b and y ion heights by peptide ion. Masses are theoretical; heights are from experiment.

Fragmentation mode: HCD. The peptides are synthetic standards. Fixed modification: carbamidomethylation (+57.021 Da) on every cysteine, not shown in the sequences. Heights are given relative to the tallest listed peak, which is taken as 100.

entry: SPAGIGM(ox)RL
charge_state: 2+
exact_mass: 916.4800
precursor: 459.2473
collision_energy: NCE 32
mz_values: [132.102,185.092,256.129,288.203,303.176,313.151,415.731,426.235,435.238,492.260,605.344,662.365,733.403,830.455]
intensity_values: [18,49,19,2,1,12,53,2,2,35,10,63,100,8]
assignment: ["y1","b2","b3","y2","y5 2+","b4","y8 2+","b5","y3","y4","y5","y6","y7","y8"]

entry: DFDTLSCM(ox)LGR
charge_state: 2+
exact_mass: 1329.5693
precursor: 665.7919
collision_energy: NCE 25
mz_values: [175.119,232.140,263.103,345.224,370.165,378.130,426.707,477.231,479.177,492.260,534.744,592.261,608.278,652.291,679.293,739.323,839.324,852.407,953.454,986.359,1068.481,1099.443,1156.465]
intensity_values: [3,15,23,6,1,18,3,5,27,5,4,9,1,23,4,100,1,34,24,1,31,2,1]
assignment: ["y1","y2","b2","y3","y6 2+","b3","y7 2+","y8 2+","b4","y4","y9 2+","b5","y10 2+","y5","b6","y6","b7","y7","y8","b8","y9","b9","b10"]

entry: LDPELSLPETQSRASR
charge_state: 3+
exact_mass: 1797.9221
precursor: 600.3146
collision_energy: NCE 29
mz_values: [175.119,229.118,326.171,403.217,455.214,467.739,516.265,568.298,572.807,616.323,655.330,672.865,737.386,768.414,785.913,843.426,1031.523]
intensity_values: [2,12,1,5,5,1,62,5,22,85,2,100,40,2,75,7,1]
assignment: ["y1","b2","b3","y7 2+","b4","y8 2+","y9 2+","b5","y10 2+","y11 2+","b6","y12 2+","y13 2+","b7","y14 2+","y15 2+","y9"]

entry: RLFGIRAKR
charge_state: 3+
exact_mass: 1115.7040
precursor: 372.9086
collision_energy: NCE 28
mz_values: [175.119,187.629,270.192,303.214,350.732,372.237,374.251,417.261,424.267,471.803,474.282,480.809,587.366]
intensity_values: [73,3,5,6,3,17,20,3,20,100,29,52,9]
assignment: ["y1","y3 2+","b2","y2","y6 2+","b6 2+","y3","b3","y7 2+","b8 2+","b4","y8 2+","b5"]

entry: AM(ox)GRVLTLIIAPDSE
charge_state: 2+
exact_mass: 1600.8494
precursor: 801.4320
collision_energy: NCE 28
mz_values: [148.060,219.080,235.092,350.119,373.205,429.747,432.202,447.172,486.289,518.209,531.271,542.831,578.350,631.293,644.355,744.377,745.403,857.461,858.487,971.571,1084.655,1155.692,1367.771,1383.784]
intensity_values: [2,1,7,3,1,7,1,100,14,43,1,6,2,4,2,2,2,1,9,20,30,56,1,1]
assignment: ["y1","b2","y2","y3","b7 2+","b8 2+","b4","y4","b9 2+","y5","b5","b10 2+","b11 2+","y6","b6","y7","b7","y8","b8","b9","b10","b11","b13","y13"]

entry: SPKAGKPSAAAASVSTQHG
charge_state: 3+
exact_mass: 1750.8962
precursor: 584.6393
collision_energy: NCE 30
mz_values: [157.097,185.092,213.098,313.187,333.700,341.157,377.216,384.224,412.735,441.246,442.204,448.253,483.772,519.291,529.237,562.807,569.341,592.289,612.341,628.305,655.857,684.847,715.337,720.365,770.410,784.413,786.374,824.462,857.411,928.448,999.485,1037.574,1183.570]
intensity_values: [37,33,74,21,7,12,13,20,40,10,19,46,60,60,91,33,21,14,11,43,11,18,100,29,17,40,86,11,49,21,9,8,12]
assignment: ["b3 2+","b2","y2","b3","b7 2+","y3","b8 2+","b4","b9 2+","b5","y4","b10 2+","b11 2+","b12 2+","y5","b13 2+","b6","y13 2+","b14 2+","y6","b15 2+","y15 2+","y7","y16 2+","b17 2+","y17 2+","y8","b9","y9","y10","y11","b12","y13"]

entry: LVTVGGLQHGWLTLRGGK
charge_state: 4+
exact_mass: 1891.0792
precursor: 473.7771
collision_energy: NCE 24
mz_values: [147.113,213.160,261.156,314.207,316.198,372.740,375.549,413.276,417.257,455.930,465.780,474.937,493.944,526.967,530.341,560.650,562.820,593.672,626.849,631.389,683.391,711.902,740.413,744.473,789.947,840.471,930.552,987.573,1124.632]
intensity_values: [1,20,1,3,1,1,1,1,1,1,1,2,24,14,1,38,3,4,2,3,1,4,100,1,6,1,1,1,1]
assignment: ["y1","b2","y3","b3","y6 2+","y7 2+","y10 3+","b4","y4","y12 3+","y8 2+","y13 3+","y14 3+","y15 3+","y5","y16 3+","y10 2+","y17 3+","y11 2+","y6","y12 2+","y13 2+","y14 2+","y7","y15 2+","y16 2+","y8","y9","y10"]